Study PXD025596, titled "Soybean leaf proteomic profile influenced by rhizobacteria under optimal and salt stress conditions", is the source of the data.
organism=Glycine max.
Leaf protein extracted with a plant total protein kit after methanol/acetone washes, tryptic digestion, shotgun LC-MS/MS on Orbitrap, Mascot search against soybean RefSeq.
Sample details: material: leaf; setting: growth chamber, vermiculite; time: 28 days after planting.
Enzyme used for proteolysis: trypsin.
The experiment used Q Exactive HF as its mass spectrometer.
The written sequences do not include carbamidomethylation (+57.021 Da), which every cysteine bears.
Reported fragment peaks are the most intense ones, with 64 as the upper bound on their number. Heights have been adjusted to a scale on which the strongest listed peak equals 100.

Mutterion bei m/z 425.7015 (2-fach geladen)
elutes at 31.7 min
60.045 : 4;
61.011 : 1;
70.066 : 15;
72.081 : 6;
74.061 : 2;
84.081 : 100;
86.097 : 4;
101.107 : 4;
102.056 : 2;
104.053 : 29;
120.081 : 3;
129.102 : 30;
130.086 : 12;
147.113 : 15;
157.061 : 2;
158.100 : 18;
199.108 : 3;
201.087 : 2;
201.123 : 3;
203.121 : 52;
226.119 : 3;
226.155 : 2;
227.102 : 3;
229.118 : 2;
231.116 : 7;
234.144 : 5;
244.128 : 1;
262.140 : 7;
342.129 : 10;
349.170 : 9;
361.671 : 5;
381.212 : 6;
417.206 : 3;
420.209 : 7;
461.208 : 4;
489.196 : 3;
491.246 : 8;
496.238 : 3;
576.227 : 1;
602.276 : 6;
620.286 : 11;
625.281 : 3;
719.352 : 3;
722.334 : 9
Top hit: MVEAASDK
Certainty: 0.99
Modified residues: none | Chemical formula: C34H59N9O14S | Theoretical neutral mass: 849.3902 Da | Mass error: -2.1 ppm | Matched intensity: 75% | Bonds covered: 7 of 7 | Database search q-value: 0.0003 | Neutral mass: 849.388 Da
Peak labels: 60.045 [imm. S], 72.081 [imm. V], 84.081 [imm. K-NH3], 101.107 [imm. K], 102.056 [imm. E], 104.053 [imm. M], 129.102 [y1-H2O], 130.086 [y1-NH3], 147.113 [y1], 201.087 [internal-EA], 201.123 [internal-VE-CO], 203.121 [a2], 229.118 [internal-VE], 231.116 [b2], 244.128 [y2-H2O], 262.140 [y2], 349.170 [y3], 420.209 [y4], 491.246 [y5], 602.276 [y6-H2O], 620.286 [y6], 719.352 [y7]
Probable co-eluting peptide: KPEDFSK, 2+, precursor 425.72. Ions: 226.155 [b2], 234.144 [y2], 381.212 [y3], 496.238 [y4], 625.281 [y5], 722.334 [y6]